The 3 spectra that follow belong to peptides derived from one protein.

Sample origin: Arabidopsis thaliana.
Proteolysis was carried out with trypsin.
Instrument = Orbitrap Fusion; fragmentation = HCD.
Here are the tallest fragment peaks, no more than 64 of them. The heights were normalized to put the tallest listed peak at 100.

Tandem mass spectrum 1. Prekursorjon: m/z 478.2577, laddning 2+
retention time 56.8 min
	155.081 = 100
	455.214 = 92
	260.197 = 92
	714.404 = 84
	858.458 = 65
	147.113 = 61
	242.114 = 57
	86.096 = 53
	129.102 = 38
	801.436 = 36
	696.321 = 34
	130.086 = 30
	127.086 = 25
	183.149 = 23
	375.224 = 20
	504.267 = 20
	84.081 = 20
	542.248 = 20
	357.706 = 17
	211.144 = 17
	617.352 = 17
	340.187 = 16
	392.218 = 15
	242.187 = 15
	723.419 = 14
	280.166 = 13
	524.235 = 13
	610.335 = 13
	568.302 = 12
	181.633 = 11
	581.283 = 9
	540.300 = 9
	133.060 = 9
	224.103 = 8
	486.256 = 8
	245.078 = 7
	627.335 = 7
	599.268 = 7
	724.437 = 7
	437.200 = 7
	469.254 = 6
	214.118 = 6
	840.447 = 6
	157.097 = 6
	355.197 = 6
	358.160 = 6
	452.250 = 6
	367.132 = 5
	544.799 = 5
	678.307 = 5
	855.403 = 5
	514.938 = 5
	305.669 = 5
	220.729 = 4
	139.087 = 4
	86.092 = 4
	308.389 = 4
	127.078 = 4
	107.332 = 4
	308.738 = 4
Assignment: PGSPLEDIK - 99%
Ions assigned:
84.08: immonium K-NH3
86.10: immonium L/I
127.09: a2
129.10: y1-H2O
130.09: y1-NH3
147.11: y1
155.08: b2
183.15: int. PL-CO
211.14: int. PL
214.12: a3
224.10: b3-H2O
242.11: b3
242.19: y2-H2O
245.08: int. ED
260.20: y2
340.19: int. PLE
355.20: int. GSPL
357.71: y6 2+
358.16: int. LED
375.22: y3
392.22: y7-H2O 2+
452.25: b5
455.21: int. PLED
469.25: p-H2O 2+
486.26: y4-H2O
504.27: y4
568.30: int. PLEDI
617.35: y5
678.31: b7-H2O
696.32: b7
714.40: y6
801.44: y7
840.45: y8-H2O
858.46: y8

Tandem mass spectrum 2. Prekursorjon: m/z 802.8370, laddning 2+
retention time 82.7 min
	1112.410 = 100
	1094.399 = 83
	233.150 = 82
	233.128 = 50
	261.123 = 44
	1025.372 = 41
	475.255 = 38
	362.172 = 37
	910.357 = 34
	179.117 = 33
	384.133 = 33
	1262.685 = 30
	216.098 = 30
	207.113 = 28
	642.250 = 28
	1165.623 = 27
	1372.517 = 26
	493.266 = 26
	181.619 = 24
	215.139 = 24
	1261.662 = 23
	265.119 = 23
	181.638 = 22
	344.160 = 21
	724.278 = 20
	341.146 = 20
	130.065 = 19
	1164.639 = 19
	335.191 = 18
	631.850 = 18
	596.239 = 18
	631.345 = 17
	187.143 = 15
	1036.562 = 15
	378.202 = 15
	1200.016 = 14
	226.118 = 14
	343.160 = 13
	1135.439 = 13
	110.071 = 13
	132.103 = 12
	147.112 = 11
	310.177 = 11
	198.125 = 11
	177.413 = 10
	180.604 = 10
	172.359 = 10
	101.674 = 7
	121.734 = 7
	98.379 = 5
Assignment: MDHPENWDSPYTL - 99%
Ions assigned:
110.07: immonium H
132.10: y1
215.14: y2-H2O
233.13: int. PY-CO
233.15: y2
261.12: int. PY
265.12: int. YT
341.15: int. PEN
344.16: int. PYT-H2O
362.17: int. PYT
378.20: y3-H2O
384.13: b3
475.26: y4-H2O
493.27: y4
596.24: b10-H2O 2+
642.25: int. PENWD
724.28: b6
910.36: b7
1025.37: b8
1094.40: b9-H2O
1112.41: b9
1372.52: b11

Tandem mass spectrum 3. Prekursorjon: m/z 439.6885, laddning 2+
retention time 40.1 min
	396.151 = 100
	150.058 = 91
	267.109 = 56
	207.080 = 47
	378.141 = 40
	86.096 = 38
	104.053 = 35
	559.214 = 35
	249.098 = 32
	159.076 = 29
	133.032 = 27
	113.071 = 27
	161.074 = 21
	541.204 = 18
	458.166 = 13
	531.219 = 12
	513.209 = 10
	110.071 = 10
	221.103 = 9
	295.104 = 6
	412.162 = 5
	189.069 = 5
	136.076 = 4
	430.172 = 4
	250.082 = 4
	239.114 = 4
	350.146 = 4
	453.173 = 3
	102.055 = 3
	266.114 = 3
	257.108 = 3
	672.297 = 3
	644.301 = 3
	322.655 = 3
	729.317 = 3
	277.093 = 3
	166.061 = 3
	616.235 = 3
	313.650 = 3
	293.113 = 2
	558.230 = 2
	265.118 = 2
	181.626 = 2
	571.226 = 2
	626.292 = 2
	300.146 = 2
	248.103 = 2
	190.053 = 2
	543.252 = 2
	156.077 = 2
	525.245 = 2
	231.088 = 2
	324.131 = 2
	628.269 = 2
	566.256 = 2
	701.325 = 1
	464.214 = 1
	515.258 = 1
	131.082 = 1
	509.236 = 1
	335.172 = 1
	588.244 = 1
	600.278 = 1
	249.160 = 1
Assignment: EHEYIGM - 95%
Ions assigned:
86.10: immonium L/I
102.06: a1
104.05: immonium M
110.07: immonium H
136.08: immonium Y
150.06: y1
189.07: y2-H2O
207.08: y2
239.11: a2
249.10: b2-H2O
265.12: int. EY-CO
267.11: b2
293.11: int. EY
378.14: b3-H2O
396.15: b3
412.16: int. HEY-H2O
430.17: int. HEY
531.22: a4
541.20: b4-H2O
543.25: int. HEYI
559.21: b4
644.30: a5
672.30: b5
701.33: a6
729.32: b6

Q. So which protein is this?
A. Geranylgeranyl diphosphate reductase, chloroplastic (CHLP, Q9CA67).

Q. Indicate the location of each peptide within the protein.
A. EHEYIGM (138-144), MDHPENWDSPYTL (173-185), PGSPLEDIK (435-443).

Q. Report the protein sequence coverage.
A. The coverage comes to 29 of 467 residues, or 6%.